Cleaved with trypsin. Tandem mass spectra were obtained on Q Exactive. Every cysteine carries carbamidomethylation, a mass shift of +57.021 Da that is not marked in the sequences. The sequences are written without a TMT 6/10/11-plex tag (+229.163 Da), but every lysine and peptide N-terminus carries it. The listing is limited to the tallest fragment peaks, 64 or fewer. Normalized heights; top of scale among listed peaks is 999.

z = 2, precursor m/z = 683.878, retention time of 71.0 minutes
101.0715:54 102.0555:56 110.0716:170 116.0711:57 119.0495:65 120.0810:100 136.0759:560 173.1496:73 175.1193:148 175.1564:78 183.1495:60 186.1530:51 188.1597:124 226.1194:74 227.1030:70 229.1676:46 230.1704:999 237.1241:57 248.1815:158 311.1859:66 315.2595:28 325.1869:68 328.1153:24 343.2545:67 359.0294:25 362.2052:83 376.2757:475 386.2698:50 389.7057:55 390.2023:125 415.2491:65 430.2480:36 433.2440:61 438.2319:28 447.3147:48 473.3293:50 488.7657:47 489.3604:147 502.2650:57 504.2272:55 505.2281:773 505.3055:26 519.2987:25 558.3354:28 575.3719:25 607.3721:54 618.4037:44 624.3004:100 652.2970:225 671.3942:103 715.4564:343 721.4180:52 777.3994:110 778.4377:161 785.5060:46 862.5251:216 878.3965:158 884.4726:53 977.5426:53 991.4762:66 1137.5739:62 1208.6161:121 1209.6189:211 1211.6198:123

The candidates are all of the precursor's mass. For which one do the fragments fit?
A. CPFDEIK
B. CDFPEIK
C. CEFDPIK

Option B, CDFPEIK.

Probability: 99%
What each peak is: {"102.0555": "immonium E", "120.0810": "immonium F", "230.1704": "cleaved tag", "362.2052": "a1", "376.2757": "y1", "390.2023": "b1", "489.3604": "y2", "505.2281": "b2", "618.4037": "y3", "624.3004": "a3", "652.2970": "b3", "715.4564": "y4", "862.5251": "y5", "878.3965": "b5", "977.5426": "y6", "991.4762": "b6"}